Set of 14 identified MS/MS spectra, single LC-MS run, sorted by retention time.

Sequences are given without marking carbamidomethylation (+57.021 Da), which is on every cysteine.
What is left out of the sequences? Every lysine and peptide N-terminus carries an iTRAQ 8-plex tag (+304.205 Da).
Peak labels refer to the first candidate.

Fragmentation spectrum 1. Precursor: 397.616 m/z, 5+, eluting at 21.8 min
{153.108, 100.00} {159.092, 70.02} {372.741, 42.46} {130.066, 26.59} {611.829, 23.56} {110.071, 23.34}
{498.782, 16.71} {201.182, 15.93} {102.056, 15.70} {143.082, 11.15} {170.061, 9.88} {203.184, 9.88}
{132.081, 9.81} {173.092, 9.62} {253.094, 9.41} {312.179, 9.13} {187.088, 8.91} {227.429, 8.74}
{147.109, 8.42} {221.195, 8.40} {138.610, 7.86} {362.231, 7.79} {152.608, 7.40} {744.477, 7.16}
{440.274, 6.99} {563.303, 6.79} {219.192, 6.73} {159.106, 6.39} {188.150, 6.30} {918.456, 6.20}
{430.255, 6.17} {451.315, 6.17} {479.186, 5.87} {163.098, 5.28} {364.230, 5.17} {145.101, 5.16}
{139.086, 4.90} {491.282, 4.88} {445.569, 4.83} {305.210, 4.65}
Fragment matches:
y1 +K	451.315
y3 +HR	744.477
y3^2+	372.741
y4^2+ +D	430.255
y5^2+ +H	498.782
y6^2+ +E	563.303
y7^2+ +P	611.829
y3-17^2+	364.230
int(PEHD)	479.186
immonium E	102.056
immonium H	110.071
immonium W	159.092
cleaved tag	305.210
Peptide: WAAEPEHDHRK 99%

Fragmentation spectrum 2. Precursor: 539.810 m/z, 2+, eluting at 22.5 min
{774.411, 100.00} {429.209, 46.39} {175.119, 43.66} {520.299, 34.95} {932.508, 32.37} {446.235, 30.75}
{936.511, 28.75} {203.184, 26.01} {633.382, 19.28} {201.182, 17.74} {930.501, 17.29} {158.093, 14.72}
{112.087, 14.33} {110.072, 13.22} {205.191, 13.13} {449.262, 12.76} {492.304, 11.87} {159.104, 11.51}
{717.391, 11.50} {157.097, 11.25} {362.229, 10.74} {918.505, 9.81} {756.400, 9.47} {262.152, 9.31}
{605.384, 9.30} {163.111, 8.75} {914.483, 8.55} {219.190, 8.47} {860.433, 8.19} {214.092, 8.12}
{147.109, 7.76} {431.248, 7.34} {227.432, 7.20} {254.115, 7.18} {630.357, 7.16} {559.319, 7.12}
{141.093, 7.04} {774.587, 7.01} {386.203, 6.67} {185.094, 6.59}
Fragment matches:
y1 +R	175.119
y2 +S	262.152
y4 +PS	446.235
y5 +L	559.319
y6 +A	630.357
y7 +S	717.391
b1 +G	362.229
b2 +S	449.262
b3 +A	520.299
b4 +L	633.382
y1-17	158.093
y4-17	429.209
b2-18	431.248
a3	492.304
immonium R-17	112.087
Peptide: GSALPSSR 99%

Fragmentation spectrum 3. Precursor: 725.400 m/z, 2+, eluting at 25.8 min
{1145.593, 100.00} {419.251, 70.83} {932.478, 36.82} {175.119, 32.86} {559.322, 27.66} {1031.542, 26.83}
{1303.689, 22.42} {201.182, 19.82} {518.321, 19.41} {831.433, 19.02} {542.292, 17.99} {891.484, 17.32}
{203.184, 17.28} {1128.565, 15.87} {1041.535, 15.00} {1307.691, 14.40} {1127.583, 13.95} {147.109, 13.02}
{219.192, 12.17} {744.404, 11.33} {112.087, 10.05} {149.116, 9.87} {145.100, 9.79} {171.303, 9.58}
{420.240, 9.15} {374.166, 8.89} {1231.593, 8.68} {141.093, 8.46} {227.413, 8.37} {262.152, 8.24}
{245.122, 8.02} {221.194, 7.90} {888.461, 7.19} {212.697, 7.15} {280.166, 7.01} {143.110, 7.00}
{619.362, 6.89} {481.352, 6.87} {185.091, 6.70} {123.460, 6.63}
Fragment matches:
y1 +R	175.119
y2 +S	262.152
y5 +PSI	559.322
y5^2+	280.166
y7 +GQ	744.404
y8 +S	831.433
y9 +T	932.478
y10 +V	1031.542
b1 +N	419.251
b2 +V	518.321
b3 +T	619.362
b6 +SGQ	891.484
y2-17	245.122
y5-17	542.292
int(PS)	185.091
int(TSGQ)	374.166
immonium R-17	112.087
Peptide: NVTSGQPSISR 99%

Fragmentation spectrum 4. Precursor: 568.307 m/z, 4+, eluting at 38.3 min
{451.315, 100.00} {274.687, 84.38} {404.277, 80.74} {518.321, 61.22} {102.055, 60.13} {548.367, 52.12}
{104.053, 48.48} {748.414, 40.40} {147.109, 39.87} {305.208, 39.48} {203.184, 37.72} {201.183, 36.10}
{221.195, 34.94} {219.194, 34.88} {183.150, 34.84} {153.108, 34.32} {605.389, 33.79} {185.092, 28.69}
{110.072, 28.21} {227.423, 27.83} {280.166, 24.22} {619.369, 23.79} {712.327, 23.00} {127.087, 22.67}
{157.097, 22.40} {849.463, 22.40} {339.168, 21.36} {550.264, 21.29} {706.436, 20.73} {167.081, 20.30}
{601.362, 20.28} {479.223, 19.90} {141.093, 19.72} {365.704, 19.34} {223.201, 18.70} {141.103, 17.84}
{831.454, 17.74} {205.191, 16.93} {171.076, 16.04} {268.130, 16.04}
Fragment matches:
y1 +K	451.315
y2 +P	548.367
y2^2+	274.687
y3 +G	605.389
y4 +T	706.436
b1 +V	404.277
b2 +N	518.321
b3 +T	619.369
b4 +E	748.414
b5 +T	849.463
b3-18	601.362
b5-18	831.454
int(PS-28)	157.097
int(PS-18)	167.081
int(PS)	185.092
immonium E	102.055
immonium M	104.053
cleaved tag	305.208
Peptide: VNTETPSLEGTMTGPK 99%

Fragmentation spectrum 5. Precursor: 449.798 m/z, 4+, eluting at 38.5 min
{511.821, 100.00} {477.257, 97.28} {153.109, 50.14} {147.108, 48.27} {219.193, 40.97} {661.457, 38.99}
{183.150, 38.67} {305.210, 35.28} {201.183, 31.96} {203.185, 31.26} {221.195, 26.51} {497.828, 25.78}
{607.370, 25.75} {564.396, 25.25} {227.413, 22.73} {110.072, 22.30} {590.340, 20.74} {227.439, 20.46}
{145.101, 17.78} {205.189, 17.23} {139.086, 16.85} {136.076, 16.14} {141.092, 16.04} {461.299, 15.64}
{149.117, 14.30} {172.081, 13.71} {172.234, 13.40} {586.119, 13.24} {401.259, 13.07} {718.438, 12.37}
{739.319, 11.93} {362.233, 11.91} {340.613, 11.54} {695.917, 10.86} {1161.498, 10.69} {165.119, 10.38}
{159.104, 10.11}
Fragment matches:
y2 +LK	564.396
b1 +G	362.233
b2 +D	477.257
b3 +L	590.340
b4^2+ +K	511.821
cleaved tag	305.210
Peptide: GDLKLPLK 99%

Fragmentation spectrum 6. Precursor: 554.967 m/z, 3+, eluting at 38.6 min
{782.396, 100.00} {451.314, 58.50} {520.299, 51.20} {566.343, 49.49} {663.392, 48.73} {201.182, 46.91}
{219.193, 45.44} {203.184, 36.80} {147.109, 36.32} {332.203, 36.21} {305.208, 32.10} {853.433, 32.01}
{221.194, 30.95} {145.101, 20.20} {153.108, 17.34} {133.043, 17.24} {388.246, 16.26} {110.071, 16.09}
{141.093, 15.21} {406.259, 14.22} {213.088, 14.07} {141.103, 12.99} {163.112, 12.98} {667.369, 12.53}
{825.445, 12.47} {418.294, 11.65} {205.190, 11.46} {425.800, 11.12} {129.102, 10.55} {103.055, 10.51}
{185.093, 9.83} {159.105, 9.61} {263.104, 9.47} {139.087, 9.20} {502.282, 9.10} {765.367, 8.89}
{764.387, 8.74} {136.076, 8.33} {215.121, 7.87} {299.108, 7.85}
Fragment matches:
y1 +K	451.314
y2 +D	566.343
y3 +P	663.392
y3^2+	332.203
b1 +T	406.259
b2 +N	520.299
b3 +F	667.369
b4 +D	782.396
b5 +A	853.433
b4-18	764.387
b4-17	765.367
int(PD-28)	185.093
int(PD)	213.088
int(FD)	263.104
Peptide: TNFDAFPDK 99%

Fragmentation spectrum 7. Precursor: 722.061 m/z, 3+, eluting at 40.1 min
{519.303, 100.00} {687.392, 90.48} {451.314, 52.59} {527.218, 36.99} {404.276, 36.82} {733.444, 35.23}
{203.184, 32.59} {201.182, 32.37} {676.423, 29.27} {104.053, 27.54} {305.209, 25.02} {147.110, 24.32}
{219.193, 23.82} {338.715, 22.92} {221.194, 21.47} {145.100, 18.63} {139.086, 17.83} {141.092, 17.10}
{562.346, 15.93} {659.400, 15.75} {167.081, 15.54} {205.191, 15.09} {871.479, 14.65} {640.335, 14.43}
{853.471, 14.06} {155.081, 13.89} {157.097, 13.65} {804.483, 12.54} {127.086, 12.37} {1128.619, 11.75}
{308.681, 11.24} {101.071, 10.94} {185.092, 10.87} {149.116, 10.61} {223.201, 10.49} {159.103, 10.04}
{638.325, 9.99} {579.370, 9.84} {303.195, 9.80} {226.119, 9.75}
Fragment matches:
y1 +K	451.314
y2 +Q	579.370
y3 +P	676.423
y3^2+	338.715
y4 +G	733.444
y5 +A	804.483
b1 +V	404.276
b2 +D	519.303
b4 +PA	687.392
b6 +PS	871.479
b9 +LGS	1128.619
y2-17	562.346
y3-17	659.400
b6-18	853.471
int(GP-28)	127.086
int(GP)	155.081
int(PS-28)	157.097
int(PS-18)	167.081
int(PS)	185.092
immonium Q	101.071
immonium M	104.053
cleaved tag	305.209
Peptide: VDPAPSLGSMTAGPQK 99%

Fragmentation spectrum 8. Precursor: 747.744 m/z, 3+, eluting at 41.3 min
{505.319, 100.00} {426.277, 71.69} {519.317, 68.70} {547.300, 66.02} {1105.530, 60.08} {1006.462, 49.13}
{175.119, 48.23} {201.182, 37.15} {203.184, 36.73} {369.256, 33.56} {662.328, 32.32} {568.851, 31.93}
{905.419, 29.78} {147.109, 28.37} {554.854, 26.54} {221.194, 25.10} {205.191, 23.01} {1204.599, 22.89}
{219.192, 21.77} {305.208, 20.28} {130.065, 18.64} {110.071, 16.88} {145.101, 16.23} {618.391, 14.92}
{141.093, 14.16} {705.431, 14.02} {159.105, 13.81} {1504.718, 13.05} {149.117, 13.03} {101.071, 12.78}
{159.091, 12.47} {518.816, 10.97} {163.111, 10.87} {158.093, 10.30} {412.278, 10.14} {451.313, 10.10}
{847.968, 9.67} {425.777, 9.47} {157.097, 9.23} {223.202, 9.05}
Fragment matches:
y1 +R	175.119
y4 +MQI	547.300
y5 +D	662.328
y8 +GAD	905.419
y9 +T	1006.462
y10 +V	1105.530
y11 +V	1204.599
y13 +NW	1504.718
b1^2+ +K	369.256
b2^2+ +N	426.277
b3^2+ +W	519.317
b4^2+ +V	568.851
b5^2+ +V	618.391
b10^2+	847.968
y1-17	158.093
immonium Q	101.071
immonium W	159.091
Peptide: KNWVVTGADDMQIR 99%

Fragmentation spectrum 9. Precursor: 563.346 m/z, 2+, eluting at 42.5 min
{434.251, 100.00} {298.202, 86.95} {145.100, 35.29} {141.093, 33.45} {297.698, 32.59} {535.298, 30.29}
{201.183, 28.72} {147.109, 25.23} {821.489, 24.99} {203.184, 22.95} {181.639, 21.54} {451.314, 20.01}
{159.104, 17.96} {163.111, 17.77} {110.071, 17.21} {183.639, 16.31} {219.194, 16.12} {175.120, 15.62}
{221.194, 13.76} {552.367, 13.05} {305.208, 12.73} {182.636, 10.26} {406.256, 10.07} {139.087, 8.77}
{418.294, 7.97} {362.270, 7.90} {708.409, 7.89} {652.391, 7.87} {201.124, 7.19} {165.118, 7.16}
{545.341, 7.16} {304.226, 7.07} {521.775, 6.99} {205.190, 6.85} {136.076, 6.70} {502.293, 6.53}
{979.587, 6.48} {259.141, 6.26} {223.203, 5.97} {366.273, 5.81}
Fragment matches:
y1 +R	175.120
y5	545.341
y6 +Y	708.409
b1 +L	418.294
b3 +YA	652.391
y2-17	259.141
immonium Y	136.076
Peptide: LYAVVTR 90%

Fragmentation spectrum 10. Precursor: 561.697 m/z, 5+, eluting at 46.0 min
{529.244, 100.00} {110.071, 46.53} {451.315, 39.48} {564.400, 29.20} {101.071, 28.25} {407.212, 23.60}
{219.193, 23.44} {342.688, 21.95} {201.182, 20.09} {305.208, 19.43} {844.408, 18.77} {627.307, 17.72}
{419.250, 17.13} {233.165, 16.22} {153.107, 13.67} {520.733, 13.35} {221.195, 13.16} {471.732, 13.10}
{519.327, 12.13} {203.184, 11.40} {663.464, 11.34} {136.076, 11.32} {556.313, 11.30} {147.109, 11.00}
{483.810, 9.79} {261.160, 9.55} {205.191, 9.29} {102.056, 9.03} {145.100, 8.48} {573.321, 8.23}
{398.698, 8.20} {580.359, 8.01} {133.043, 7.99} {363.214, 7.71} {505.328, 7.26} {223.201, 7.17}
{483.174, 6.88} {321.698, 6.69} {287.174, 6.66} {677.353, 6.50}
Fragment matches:
y1 +K	451.315
y2 +L	564.400
y3 +V	663.464
y7^2+	573.321
b1 +N	419.250
b2 +H	556.313
b3^2+ +Q	342.688
b4^2+ +E	407.212
b5^2+ +E	471.732
b6^2+ +D	529.244
b4-17^2+	398.698
b6-17^2+	520.733
b8-18^2+	627.307
int(FL-28)	233.165
int(FL)	261.160
int(CANH)	483.174
immonium Q	101.071
immonium E	102.056
immonium H	110.071
immonium C(cam)	133.043
Peptide: NHQEEDLTQFLCANHVLK 99%

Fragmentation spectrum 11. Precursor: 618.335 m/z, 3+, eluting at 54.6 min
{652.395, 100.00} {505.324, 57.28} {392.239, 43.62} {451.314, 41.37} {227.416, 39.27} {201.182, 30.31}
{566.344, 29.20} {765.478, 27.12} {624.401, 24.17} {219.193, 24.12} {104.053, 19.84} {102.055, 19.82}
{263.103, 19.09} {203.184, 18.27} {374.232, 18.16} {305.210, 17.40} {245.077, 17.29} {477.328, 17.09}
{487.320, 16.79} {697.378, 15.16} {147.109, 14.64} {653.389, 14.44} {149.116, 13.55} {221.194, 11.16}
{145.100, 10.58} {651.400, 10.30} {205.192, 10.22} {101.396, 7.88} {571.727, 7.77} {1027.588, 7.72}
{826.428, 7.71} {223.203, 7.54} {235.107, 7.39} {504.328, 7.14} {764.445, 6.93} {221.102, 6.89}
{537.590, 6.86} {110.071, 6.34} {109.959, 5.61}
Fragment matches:
y1 +K	451.314
y2 +D	566.344
y3 +M	697.378
y4 +E	826.428
b1 +S	392.239
b2 +I	505.324
b3 +F	652.395
b4 +I	765.478
b6 +FD	1027.588
b2-18	487.320
a2	477.328
a3	624.401
int(FD-28)	235.107
int(DE)	245.077
int(FD)	263.103
immonium E	102.055
immonium M	104.053
cleaved tag	305.210
Peptide: SIFIFDEMDK 90% or SLFLFDEMDK 10%

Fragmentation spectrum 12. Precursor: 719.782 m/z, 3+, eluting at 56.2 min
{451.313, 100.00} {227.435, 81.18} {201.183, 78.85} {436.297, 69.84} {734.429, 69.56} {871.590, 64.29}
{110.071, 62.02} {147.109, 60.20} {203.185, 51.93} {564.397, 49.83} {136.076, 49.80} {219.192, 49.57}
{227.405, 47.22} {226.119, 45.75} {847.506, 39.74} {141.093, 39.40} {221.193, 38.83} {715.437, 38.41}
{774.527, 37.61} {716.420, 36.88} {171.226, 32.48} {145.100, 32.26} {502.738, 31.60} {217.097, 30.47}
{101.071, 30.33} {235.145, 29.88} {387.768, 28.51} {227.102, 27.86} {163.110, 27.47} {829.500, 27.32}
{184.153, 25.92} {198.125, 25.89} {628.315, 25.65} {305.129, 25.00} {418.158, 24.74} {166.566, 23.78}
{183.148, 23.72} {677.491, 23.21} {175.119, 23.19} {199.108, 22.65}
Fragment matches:
y1 +K	451.313
y2 +L	564.397
y3 +L	677.491
y4 +P	774.527
y4^2+	387.768
y5 +P	871.590
y5^2+	436.297
b4	734.429
b5 +L	847.506
b4-18	716.420
b5-18	829.500
immonium Q	101.071
Peptide: TLQSLLTPQPPLLK 99%

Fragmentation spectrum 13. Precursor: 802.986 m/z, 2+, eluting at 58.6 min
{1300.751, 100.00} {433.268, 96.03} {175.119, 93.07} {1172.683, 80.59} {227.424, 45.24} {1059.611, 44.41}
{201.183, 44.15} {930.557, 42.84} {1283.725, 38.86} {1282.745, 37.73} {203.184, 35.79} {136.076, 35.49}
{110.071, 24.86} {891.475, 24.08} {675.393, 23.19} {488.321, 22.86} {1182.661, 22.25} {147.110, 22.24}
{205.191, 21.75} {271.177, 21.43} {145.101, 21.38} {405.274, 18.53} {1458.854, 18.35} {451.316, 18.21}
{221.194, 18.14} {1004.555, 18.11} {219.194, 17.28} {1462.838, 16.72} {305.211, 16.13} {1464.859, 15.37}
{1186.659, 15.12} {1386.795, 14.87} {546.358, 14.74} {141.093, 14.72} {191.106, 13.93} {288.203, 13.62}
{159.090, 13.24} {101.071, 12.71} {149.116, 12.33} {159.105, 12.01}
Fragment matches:
y1 +R	175.119
y2 +I	288.203
y4 +SL	488.321
y8	930.557
y9 +E	1059.611
y10 +L	1172.683
b1 +Q	433.268
b2 +L	546.358
b3 +E	675.393
b5 +ES	891.475
b6 +L	1004.555
y2-17	271.177
b8-18	1186.659
b9-17	1300.751
a1	405.274
immonium Q	101.071
cleaved tag	305.211
Peptide: QLEESLLSLIR 90%

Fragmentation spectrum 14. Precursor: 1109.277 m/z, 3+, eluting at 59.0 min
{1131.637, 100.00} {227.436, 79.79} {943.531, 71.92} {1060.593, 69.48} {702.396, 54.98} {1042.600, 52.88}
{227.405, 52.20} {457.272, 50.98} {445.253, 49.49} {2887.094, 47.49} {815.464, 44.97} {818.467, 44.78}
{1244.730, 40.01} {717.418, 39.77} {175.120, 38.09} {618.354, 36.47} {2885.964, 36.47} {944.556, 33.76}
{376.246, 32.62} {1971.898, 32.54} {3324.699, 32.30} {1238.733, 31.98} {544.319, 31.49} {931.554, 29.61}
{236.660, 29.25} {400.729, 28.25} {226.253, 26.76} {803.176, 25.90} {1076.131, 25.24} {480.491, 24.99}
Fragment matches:
y1 +R	175.120
y4 +QAA	445.253
y5 +V	544.319
y7 +SA	702.396
y8 +L	815.464
y9 +Q	943.531
y10 +V	1042.600
y12 +PV	1238.733
b1 +A	376.246
b3 +QN	618.354
b4 +V	717.418
b5 +T	818.467
b6 +L	931.554
b7 +E	1060.593
b8 +A	1131.637
b9 +I	1244.730
Peptide: AQNVTLEAILQNATSDNPVVQLSAVQAAR 90%

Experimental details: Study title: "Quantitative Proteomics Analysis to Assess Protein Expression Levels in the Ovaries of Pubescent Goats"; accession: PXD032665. Organism(s): Capra hircus. Proteins were digested with trypsin. Spectra were acquired on Q Exactive HF.